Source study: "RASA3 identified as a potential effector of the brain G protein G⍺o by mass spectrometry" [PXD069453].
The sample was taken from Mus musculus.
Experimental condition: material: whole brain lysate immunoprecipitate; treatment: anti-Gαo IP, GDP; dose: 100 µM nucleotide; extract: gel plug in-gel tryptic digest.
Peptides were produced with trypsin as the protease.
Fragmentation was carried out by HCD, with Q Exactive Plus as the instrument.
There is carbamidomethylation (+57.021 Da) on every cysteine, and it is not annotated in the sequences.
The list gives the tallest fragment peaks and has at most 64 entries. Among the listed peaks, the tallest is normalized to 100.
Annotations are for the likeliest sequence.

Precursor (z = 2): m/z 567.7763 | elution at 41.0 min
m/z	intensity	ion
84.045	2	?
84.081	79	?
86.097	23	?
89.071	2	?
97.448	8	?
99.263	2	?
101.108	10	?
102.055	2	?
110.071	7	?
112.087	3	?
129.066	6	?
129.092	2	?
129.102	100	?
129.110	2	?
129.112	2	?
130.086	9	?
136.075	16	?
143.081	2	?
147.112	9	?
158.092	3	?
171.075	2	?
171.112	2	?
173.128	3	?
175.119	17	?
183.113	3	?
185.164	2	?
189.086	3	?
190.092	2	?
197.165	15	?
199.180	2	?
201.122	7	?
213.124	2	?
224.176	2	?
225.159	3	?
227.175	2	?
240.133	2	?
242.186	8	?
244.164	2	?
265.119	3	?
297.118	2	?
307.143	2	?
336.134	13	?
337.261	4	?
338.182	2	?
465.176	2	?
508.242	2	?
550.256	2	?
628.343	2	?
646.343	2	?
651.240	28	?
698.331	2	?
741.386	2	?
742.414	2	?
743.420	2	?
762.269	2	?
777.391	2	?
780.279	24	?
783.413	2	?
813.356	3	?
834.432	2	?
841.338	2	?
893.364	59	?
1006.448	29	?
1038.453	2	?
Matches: not identified
Precursor neutral mass: 1133.538 Da